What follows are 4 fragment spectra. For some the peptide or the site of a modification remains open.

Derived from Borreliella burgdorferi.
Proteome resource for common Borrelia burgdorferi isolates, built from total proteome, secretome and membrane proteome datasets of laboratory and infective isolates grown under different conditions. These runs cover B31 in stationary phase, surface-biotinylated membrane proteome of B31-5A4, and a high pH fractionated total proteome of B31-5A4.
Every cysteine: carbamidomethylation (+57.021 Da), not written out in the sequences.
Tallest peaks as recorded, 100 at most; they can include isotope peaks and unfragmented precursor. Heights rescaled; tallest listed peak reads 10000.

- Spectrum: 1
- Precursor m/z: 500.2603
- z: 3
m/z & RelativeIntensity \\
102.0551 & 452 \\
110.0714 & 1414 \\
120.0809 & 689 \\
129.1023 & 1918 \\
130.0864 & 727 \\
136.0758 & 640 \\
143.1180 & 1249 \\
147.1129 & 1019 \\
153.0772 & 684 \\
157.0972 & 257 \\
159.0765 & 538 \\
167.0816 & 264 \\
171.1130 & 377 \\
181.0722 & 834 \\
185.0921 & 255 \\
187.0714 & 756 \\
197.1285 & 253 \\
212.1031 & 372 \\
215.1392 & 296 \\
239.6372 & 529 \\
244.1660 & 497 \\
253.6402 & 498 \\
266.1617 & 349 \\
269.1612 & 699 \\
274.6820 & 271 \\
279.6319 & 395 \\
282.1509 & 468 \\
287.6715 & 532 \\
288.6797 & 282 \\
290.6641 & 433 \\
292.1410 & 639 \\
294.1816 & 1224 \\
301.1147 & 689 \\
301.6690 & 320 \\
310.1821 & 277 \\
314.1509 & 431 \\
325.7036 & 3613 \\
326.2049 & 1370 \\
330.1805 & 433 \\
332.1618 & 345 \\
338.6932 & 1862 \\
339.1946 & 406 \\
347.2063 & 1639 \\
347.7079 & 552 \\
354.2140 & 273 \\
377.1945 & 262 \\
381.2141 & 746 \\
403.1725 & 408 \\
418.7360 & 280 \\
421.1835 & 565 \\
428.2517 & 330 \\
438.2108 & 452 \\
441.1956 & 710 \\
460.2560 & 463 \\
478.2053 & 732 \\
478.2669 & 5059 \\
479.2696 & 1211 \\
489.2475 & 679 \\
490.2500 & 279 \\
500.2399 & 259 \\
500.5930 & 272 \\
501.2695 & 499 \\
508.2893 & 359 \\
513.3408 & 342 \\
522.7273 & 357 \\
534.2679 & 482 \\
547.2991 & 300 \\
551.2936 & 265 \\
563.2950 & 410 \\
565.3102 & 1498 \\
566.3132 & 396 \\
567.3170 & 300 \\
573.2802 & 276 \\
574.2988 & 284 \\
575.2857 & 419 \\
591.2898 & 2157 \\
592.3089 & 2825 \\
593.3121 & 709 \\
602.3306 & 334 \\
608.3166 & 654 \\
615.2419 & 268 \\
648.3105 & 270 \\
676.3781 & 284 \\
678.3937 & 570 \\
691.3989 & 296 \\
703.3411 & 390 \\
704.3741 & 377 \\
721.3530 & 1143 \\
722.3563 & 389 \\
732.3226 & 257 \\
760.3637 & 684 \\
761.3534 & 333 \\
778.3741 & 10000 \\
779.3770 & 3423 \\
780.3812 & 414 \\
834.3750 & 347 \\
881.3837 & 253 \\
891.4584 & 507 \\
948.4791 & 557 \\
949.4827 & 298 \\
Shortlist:
1. (+42.01)-HKELGIGENPSFK via the M+1 peak - firm, 99%
Backbone bonds with an ion: 9 of 12
Order not fixed by the main ion series: H1-L4
Explained peaks:
y7 778.3741
y4 478.2669
y7 13C 779.3770
y5 592.3089
y1-18 129.1023
imm H 110.0714
int. LG-28 143.1180
y2 294.1816
y4 13C 479.2696
y6 721.3530
y1 147.1129
int. GE 187.0714
y3 381.2141
y1-17 130.0864
y5 13C 593.3121
imm F 120.0809
int. GEN 301.1147
y7-18 760.3637
y9 948.4791
int. GE-28 159.0765
y4^2+ 239.6372
y8 891.4584
y4-18 460.2560
imm E 102.0551
int. PSF-18 314.1509
y5-17 575.2857
y7 13C2 780.3812
y6-18 703.3411
y6 13C 722.3563
int. LG 171.1130
int. NP 212.1031
int. PSF 332.1618
y7-17 761.3534
int. KELG 428.2517
y9 13C 949.4827
y5-18 574.2988
int. PS-18 167.0816
int. PS-28 157.0972
int. PS 185.0921

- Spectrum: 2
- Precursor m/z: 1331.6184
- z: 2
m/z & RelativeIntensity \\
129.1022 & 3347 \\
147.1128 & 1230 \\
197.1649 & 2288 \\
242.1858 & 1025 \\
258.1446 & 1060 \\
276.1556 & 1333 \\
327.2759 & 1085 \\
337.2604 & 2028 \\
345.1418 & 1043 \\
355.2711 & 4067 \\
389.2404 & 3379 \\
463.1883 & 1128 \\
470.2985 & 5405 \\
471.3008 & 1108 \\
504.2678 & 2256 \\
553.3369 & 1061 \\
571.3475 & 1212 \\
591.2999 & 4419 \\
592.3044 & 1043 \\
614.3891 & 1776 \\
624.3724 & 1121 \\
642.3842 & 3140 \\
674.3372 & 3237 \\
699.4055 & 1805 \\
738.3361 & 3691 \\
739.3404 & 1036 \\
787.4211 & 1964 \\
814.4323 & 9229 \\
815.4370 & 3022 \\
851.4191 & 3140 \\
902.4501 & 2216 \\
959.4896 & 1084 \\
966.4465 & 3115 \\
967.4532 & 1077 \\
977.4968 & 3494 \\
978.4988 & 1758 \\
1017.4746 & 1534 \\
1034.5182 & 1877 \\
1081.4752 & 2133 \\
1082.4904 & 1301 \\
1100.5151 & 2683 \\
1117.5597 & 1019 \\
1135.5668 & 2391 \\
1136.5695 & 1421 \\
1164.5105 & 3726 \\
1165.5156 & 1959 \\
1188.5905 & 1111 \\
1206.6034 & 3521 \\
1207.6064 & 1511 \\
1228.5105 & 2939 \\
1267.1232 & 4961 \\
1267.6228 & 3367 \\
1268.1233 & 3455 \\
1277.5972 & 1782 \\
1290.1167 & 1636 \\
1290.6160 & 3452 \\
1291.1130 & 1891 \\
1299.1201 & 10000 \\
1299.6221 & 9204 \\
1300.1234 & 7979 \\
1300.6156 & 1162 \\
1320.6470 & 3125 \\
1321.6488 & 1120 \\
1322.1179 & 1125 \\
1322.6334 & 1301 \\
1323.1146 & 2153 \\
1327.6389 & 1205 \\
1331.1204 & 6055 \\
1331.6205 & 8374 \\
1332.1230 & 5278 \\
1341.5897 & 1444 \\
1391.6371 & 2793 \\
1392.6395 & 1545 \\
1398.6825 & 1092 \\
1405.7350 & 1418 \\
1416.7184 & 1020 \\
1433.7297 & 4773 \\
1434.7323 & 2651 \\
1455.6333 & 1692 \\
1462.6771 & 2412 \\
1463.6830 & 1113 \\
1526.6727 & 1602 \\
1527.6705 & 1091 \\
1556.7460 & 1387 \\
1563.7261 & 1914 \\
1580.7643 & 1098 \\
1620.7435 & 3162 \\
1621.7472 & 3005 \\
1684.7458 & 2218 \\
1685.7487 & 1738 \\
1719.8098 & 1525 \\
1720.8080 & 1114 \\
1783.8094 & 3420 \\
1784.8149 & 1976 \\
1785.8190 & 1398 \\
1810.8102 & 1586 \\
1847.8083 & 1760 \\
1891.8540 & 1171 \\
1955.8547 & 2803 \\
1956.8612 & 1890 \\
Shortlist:
1. KLIDTAGDYGTANIM(+15.99)DDIM(+15.99)SDLEK via the M+1 peak - firm, 99%
Backbone bonds with an ion: 22 of 23
Order not fixed by the main ion series: K1-L2
Explained peaks:
parent-64^2+ 1299.1201
b8 814.4323
parent-64^2+ 13C 1299.6221
parent^2+ 13C 1331.6205
parent-64^2+ 13C2 1300.1234
parent^2+ 1331.1204
b4 470.2985
parent^2+ 13C2 1332.1230
b14 1433.7297
y5 591.2999
b3 355.2711
y10-64 1164.5105
y6 738.3361
b12 1206.6034
b9 977.4968
y16-64 1783.8094
y3 389.2404
y1-18 129.1022
y6-64 674.3372
y15-64 1620.7435
b6 642.3842
y7 851.4191
b13 1320.6470
y8 966.4465
b8 13C 815.4370
y15-64 13C 1621.7472
y10 1228.5105
y18-64 1955.8547
y12-64 1391.6371
b14 13C 1434.7323
y13-64 1462.6771
b11 1135.5668
y4 504.2678
y15 1684.7458
y8-64 902.4501
parent-18^2+ 13C2 1323.1146
y9 1081.4752
b3-18 337.2604
y16-64 13C 1784.8149
y7-64 787.4211
y10-64 13C 1165.5156
b15-17 1563.7261
y18-64 13C 1956.8612
b10 1034.5182
b7 699.4055
y11-64 1277.5972
a6 614.3891
y16 1847.8083
b9 13C 978.4988
y15 13C 1685.7487
y12 1455.6333
y13 1526.6727
b17 1810.8102
y12-64 13C 1392.6395
y9-64 1017.4746
b12 13C 1207.6064
y11 1341.5897
b11 13C 1136.5695
a14 1405.7350
y16-64 13C2 1785.8190
y2 276.1556
y9 13C 1082.4904
parent-18^2+ 13C 1322.6334
y1 147.1128
b5 571.3475
parent-64^2+ 13C3 1300.6156
int. DIM(+15.99)S 463.1883
parent-18^2+ 1322.1179
b6-18 624.3724
b13 13C 1321.6488
y13-64 13C 1463.6830
b12-18 1188.5905
b4 13C 471.3008
b15 1580.7643
y13 13C 1527.6705
a3 327.2759
b9-18 959.4896
y8 13C 967.4532
b5-18 553.3369
y2-18 258.1446
int. DTAG 345.1418
y5 13C 592.3044
y6 13C 739.3404
b2 242.1858
b11-18 1117.5597

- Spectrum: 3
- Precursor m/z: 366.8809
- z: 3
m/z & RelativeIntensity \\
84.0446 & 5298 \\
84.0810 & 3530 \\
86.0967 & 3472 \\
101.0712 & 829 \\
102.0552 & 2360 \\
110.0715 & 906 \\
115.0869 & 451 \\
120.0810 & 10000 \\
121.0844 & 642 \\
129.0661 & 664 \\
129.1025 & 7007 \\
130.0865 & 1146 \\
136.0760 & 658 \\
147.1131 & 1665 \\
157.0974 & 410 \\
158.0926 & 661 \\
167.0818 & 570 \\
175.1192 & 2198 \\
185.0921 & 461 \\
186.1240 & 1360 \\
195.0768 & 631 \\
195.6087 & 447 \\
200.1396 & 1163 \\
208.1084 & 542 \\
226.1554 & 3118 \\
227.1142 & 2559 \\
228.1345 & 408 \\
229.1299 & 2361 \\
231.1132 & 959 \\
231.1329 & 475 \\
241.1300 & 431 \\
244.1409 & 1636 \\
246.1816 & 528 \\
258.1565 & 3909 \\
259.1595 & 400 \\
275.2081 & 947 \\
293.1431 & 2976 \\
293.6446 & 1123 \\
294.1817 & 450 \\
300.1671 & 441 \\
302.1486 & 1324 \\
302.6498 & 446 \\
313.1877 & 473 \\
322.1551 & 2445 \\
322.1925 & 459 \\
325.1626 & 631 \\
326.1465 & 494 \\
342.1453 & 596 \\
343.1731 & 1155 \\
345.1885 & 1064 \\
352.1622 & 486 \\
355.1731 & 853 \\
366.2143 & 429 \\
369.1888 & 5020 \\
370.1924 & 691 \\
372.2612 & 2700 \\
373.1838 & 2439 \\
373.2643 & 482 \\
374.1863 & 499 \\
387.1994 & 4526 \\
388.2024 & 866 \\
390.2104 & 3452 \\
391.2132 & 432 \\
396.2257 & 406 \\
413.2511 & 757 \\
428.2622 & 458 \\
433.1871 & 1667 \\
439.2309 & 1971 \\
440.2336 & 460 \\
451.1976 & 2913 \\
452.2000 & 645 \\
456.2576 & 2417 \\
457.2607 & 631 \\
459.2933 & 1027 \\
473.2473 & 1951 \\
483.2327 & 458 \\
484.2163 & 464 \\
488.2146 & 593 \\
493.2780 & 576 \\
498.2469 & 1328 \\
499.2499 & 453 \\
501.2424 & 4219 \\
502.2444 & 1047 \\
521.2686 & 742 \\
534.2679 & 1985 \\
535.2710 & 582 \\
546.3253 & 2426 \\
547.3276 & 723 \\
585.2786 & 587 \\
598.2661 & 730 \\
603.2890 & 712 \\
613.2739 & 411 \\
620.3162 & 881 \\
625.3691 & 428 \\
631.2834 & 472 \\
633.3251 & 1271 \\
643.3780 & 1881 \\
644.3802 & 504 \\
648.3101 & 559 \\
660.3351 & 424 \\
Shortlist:
1. (+42.01)-GKN(+0.98)LPSSPKK - tentative, 60%
2. (+42.01)-GKNLPSSPKK via the M+1 peak - speculative, 30%
Explained peaks, assuming the first:
y1-18 129.1025
imm K-17 84.0810
imm L/I 86.0967
y3 372.2612
y5 546.3253
y6 643.3780
y1 147.1131
a2 200.1396
y1-17 130.0865
y4 459.2933
y2 275.2081
y5 13C 547.3276
y6 13C 644.3802
y3 13C 373.2643
y6-18^2+ 313.1877
y6^2+ 322.1925
y6-18 625.3691
b2 228.1345

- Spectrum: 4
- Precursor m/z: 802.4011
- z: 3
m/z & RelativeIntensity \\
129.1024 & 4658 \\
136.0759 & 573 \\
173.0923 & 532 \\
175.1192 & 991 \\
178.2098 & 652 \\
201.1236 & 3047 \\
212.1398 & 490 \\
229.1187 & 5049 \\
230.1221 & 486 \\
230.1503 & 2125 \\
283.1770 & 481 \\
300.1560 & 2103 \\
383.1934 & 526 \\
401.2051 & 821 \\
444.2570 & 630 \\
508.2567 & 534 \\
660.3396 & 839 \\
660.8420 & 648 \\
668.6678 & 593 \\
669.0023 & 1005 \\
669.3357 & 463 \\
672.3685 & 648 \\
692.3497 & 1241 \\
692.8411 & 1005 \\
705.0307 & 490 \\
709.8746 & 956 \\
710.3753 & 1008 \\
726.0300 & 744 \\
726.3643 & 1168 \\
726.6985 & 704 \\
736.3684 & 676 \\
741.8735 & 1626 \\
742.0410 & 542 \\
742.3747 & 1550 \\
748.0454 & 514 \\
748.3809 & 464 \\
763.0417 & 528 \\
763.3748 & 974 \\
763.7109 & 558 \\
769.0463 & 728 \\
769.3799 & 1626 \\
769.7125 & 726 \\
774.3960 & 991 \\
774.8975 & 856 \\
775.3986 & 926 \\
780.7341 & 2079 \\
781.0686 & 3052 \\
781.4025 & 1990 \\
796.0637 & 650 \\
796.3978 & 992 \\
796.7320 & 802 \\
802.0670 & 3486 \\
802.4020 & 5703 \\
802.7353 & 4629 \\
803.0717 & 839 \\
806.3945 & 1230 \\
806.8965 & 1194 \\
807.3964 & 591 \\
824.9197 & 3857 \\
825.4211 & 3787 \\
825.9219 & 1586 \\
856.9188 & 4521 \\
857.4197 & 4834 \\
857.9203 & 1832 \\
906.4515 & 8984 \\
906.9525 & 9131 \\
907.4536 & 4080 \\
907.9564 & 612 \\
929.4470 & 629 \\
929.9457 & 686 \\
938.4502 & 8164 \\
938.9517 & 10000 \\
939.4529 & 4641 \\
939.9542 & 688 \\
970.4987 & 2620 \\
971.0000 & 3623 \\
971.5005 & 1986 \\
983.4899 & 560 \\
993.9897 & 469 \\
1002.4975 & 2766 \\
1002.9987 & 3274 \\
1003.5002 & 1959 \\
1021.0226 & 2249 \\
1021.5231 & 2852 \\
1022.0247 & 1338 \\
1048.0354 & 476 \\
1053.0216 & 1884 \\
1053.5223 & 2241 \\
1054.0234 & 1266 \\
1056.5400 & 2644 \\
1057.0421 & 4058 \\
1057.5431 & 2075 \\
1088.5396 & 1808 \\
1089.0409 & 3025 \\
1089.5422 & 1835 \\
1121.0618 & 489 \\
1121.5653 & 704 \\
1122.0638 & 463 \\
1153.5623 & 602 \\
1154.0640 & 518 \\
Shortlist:
1. VEATKYTEVGYVGRDVESM(+15.99)VR via the M+1 peak - firm, 99%
Backbone bonds with an ion: 11 of 20
Order not fixed by the main ion series: V9-D15, V16-E17, S18-V20
Explained peaks:
y16^2+ 13C 938.9517
y16-64^2+ 13C 906.9525
y16-64^2+ 906.4515
y16^2+ 938.4502
parent^3+ 13C 802.4020
b2 229.1187
y15^2+ 13C 857.4197
y16^2+ 13C2 939.4529
parent^3+ 13C2 802.7353
y15^2+ 856.9188
y16-64^2+ 13C2 907.4536
y19-64^2+ 13C 1057.0421
y15-64^2+ 824.9197
y15-64^2+ 13C 825.4211
y17-64^2+ 13C 971.0000
parent^3+ 802.0670
y17^2+ 13C 1002.9987
parent-64^3+ 13C 781.0686
a2 201.1236
y19^2+ 13C 1089.0409
y18-64^2+ 13C 1021.5231
y17^2+ 1002.4975
y19-64^2+ 1056.5400
y17-64^2+ 970.4987
y18-64^2+ 1021.0226
y18^2+ 13C 1053.5223
int. TK 230.1503
b3 300.1560
parent-64^3+ 780.7341
y19-64^2+ 13C2 1057.5431
parent-64^3+ 13C2 781.4025
y17-64^2+ 13C2 971.5005
y17^2+ 13C2 1003.5002
y18^2+ 1053.0216
y19^2+ 13C2 1089.5422
y15^2+ 13C2 857.9203
y19^2+ 1088.5396
y13^2+ 741.8735
y20^3+ 13C 769.3799
y15-64^2+ 13C2 825.9219
y13^2+ 13C 742.3747
y18-64^2+ 13C2 1022.0247
y18^2+ 13C2 1054.0234
y14^2+ 806.3945
y14^2+ 13C 806.8965
y19^3+ 13C 726.3643
y13-64^2+ 13C 710.3753
parent-18^3+ 13C 796.3978
y1 175.1192
y14-64^2+ 774.3960
y13-64^2+ 709.8746
y14-64^2+ 13C2 775.3986
y14-64^2+ 13C 774.8975
parent^3+ 13C3 803.0717
b4 401.2051
parent-18^3+ 13C2 796.7320
y19^3+ 726.0300
y20^3+ 769.0463
y20^3+ 13C2 769.7125
y19^3+ 13C2 726.6985
y16^2+ 13C3 939.9542
y16-18^2+ 13C 929.9457
y6 736.3684
parent-18^3+ 796.0637
y6-64 672.3685
y4-64 444.2570
y16-18^2+ 929.4470
y16-64^2+ 13C3 907.9564
y14^2+ 13C2 807.3964
imm Y 136.0759
b18-18^2+ 983.4899
y4 508.2567
int. AT 173.0923
b4-18 383.1934
int. TK-18 212.1398
b2 13C 230.1221
y17-17^2+ 993.9897